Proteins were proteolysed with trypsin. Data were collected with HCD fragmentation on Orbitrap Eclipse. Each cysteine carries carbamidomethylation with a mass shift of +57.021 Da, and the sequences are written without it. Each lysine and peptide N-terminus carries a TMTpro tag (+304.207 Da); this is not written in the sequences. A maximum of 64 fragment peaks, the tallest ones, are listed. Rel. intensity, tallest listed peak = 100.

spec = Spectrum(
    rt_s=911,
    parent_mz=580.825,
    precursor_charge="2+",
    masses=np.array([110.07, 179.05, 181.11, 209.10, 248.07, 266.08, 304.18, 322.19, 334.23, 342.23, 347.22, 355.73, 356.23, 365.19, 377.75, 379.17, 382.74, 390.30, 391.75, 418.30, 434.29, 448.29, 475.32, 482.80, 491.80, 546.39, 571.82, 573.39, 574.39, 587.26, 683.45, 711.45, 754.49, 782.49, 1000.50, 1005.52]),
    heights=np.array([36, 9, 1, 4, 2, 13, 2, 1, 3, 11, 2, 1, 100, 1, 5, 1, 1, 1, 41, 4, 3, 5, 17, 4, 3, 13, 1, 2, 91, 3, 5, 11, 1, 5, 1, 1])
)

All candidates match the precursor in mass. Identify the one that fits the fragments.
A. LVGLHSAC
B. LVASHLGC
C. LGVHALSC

Answer C: LGVHALSC.

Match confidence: 99%
Fragment ions:
- 110.07: imm H
- 179.05: y1
- 181.11: HA-CO internal
- 209.10: HA internal
- 248.07: y2-H2O
- 266.08: y2
- 322.19: HAL internal
- 347.22: b4-H2O²⁺
- 356.23: b4²⁺
- 365.19: GVHA internal
- 379.17: y3
- 382.74: b5-H2O²⁺
- 390.30: a1
- 391.75: b5²⁺
- 418.30: b1
- 448.29: b6²⁺
- 475.32: b2
- 482.80: b7-H2O²⁺
- 491.80: b7²⁺
- 546.39: a3
- 571.82: parent-H2O²⁺
- 574.39: b3
- 587.26: y5
- 683.45: a4
- 711.45: b4
- 754.49: a5
- 782.49: b5